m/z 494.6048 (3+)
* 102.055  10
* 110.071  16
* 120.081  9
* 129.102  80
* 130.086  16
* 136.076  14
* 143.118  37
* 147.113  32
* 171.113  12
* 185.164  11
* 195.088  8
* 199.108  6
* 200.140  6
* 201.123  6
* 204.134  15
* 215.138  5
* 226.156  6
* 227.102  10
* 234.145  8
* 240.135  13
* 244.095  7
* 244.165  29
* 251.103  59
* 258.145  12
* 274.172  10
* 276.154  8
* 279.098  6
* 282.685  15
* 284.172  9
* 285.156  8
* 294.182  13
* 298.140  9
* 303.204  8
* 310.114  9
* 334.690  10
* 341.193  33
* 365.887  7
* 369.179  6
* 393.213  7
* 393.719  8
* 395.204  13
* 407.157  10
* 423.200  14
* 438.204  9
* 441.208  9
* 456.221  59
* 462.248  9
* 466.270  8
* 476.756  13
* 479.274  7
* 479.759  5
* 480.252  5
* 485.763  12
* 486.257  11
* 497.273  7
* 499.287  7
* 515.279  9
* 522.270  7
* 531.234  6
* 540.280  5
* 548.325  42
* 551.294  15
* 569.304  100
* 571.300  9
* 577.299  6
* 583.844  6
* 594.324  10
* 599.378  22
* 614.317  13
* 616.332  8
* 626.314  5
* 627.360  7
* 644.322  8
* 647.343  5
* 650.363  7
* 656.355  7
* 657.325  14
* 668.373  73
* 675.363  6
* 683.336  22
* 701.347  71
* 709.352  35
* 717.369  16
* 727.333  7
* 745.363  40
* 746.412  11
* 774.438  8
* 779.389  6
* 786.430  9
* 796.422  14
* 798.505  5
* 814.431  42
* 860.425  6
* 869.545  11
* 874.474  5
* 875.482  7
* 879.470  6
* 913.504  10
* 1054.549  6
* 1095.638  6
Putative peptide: GIEKADSIVIDGHK
Est. probability: 99%
Other candidates: none
Modifications: none
Chemical formula: C64H108N18O22
Calculated mass: 1480.7886 Da
Precursor error: +2.7 ppm
Matched intensity: 53%
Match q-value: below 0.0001
Organism: Cellulophaga lytica
Measured neutral mass: 1480.793 Da
Fragment ions: {"569.304": "y5", "129.102": "y1-H2O", "668.373": "y6", "701.347": "b7", "456.221": "y4", "814.431": "b8", "143.118": "a2", "341.193": "y3", "147.113": "y1", "683.336": "b7-H2O", "130.086": "y1-NH3", "110.071": "imm(H)", "551.294": "y5-H2O", "796.422": "b8-H2O", "423.200": "int IDGH", "240.135": "int EK-H2O", "614.317": "b6", "171.113": "b2", "258.145": "int EK", "334.690": "y6 2+", "102.055": "imm(E)", "913.504": "b9", "284.172": "y2", "786.430": "a8", "310.114": "int DGH", "195.088": "int GH", "285.156": "y5 2+", "276.154": "y5-H2O 2+", "650.363": "y6-H2O", "499.287": "b5", "656.355": "y12 2+", "201.123": "int SI", "200.140": "int KA", "1054.549": "y10", "647.343": "y12-H2O 2+"}

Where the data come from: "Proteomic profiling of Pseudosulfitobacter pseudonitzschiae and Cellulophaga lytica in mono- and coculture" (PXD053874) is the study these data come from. Organisms in this study: Cellulophaga lytica and Pseudosulfitobacter pseudonitzschiae. Recorded for this sample: material: cells from agar colonies; medium: RMAR agar (1.2% agar). The protein sample was treated with trypsin for digestion. Spectra were acquired by HCD fragmentation; the instrument was Orbitrap Exploris 480.